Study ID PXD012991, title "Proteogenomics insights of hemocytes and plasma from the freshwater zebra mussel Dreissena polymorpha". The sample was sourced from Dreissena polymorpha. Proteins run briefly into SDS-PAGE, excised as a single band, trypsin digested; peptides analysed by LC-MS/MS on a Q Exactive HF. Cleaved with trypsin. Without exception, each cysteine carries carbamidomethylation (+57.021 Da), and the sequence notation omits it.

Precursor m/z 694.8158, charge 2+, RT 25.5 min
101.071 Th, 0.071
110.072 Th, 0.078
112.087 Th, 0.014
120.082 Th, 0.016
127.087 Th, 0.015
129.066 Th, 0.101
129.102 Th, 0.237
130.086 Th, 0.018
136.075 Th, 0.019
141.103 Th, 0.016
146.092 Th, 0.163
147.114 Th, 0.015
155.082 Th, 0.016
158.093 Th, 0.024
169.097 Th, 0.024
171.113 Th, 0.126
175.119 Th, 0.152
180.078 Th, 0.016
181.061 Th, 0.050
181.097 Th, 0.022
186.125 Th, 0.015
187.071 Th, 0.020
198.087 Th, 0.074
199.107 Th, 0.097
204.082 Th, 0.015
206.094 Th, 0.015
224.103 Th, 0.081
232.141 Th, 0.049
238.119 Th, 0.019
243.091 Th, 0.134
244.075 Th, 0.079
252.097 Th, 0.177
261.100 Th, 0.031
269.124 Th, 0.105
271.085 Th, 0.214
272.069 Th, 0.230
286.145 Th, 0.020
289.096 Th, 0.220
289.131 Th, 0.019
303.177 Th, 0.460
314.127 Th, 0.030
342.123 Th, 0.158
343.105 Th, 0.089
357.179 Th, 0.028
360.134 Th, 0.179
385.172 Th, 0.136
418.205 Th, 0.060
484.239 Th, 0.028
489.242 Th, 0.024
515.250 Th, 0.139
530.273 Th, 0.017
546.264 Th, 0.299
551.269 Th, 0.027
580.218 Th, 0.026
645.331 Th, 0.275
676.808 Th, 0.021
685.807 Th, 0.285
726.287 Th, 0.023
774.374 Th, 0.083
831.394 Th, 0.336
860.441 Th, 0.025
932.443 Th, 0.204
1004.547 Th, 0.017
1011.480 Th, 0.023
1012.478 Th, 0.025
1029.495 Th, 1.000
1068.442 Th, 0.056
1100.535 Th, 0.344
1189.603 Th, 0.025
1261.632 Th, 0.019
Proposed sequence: QCAPTGEVGADAGR (prob. 99%)
Modified residues: only the fixed ones
Precursor error: +1.5 ppm
Share of listed intensity explained: 78%
Bond coverage: 12 of 13
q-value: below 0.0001
From protein: Protein sleepless (DPMN_030214, A0A9D4RG63)
Taxon: Dreissena polymorpha
Residues whose order the peaks leave open: Q1-C2
Fragment annotation: a1 101.071; imm R-NH3 112.087; int(GA) 129.066; int(AP-CO) 141.103; y1-NH3 158.093; int(AP) 169.097; int(PT-CO) 171.113; y1 175.119; int(PT-H2O) 181.097; int(GE) 187.071; int(PT) 199.107; y2 232.141; a2 261.100; b2-H2O 271.085; b2-NH3 272.069; b2 289.096; y3 303.177; b3-H2O 342.123; b3-NH3 343.105; int(EVGA) 357.179; b3 360.134; int(PTGE) 385.172; y4 418.205; int(PTGEV) 484.239; y5 489.242; y11^2 515.250; y6 546.264; y7 645.331; p-H2O^2 685.807; b7-H2O 726.287; y8 774.374; y9 831.394; y10 932.443; y11-H2O 1011.480; y11-NH3 1012.478; y11 1029.495; b11-H2O 1068.442; y12 1100.535